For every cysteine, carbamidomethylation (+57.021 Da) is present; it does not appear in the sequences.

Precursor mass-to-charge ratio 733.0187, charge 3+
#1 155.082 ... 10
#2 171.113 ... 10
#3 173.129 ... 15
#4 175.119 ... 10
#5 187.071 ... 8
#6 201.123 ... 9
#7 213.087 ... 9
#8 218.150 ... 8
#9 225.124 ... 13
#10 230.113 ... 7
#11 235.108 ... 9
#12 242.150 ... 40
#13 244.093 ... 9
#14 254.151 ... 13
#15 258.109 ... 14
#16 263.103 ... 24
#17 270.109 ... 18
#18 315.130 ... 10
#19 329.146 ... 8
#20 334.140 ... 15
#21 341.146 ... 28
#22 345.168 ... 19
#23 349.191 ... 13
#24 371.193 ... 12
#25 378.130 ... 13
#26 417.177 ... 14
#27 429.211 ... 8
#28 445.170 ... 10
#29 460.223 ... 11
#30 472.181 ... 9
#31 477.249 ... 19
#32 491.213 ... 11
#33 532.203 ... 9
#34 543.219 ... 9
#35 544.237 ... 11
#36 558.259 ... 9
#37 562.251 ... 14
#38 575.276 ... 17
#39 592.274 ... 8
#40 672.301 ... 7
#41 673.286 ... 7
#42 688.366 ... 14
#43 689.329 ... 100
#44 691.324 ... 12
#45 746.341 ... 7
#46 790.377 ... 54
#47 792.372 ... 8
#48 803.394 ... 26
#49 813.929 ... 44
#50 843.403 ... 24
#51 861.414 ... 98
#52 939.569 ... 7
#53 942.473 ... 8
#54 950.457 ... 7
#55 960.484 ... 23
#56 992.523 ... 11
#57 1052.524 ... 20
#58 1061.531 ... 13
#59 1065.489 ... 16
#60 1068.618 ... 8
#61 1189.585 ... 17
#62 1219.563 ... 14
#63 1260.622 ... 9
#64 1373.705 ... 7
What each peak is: y2 +AK (218.150), y3 +M (349.191), y4 +Q (477.249), y5 +D (592.274), y6 +P (689.329), y6++ (345.168), y7 +T (790.377), y8 +A (861.414), y9 +V (960.484), y10 +T (1061.531), b2 +IQ (242.150), b3 +E (371.193), b6 +GFL (688.366), b7 +D (803.394), b8 +F (950.457), b9 +D (1065.489), y2-NH3 (201.123), y4-NH3 (460.223), y6-NH3 (672.301), y8-H2O (843.403), y9-H2O (942.473), y14-H2O++ (746.341), b2-NH3 (225.124), b5-NH3 (558.259), b11-H2O (1219.563), internal-VA (171.113), internal-EG (187.071), internal-PD (213.087), internal-QE-CO (230.113), internal-DF-CO (235.108), internal-DQ (244.093), internal-QE (258.109), internal-DF (263.103), internal-QEG (315.130), internal-EGF (334.140), internal-PDQ (341.146), internal-DFD (378.130), internal-LDFD (491.213), internal-PDQMA (543.219)
Assignment: IQEGFLDFDATVATPDQMAK
Confidence: 0.99
Chemical formula: C97H149N23O33S
Calculated monoisotopic mass: 2196.0409 Da
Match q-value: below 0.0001
Source protein: Large ribosomal subunit protein uL1 (rplA, Q0RRT5)
Residues: 103-122
Protein's organism: Frankia alni
Neutral mass: 2196.034 Da
Order not shown by the fragments: I1-Q2, G4-L6, A19-K20
Likely interfering peptide: AAADAGLPGVLAHGMLTMATATR (3+, m/z 732.71): y1 (175.119), b4 (329.146), y10 (1052.524), y11 (1189.585), y12 (1260.622), y13 (1373.705)

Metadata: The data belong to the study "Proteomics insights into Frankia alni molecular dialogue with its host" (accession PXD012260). In terms of species, the sample is from Frankia alni ACN14a. The sample: strain: ACN14a. The digesting enzyme was trypsin. Mass spectrometer: Q Exactive.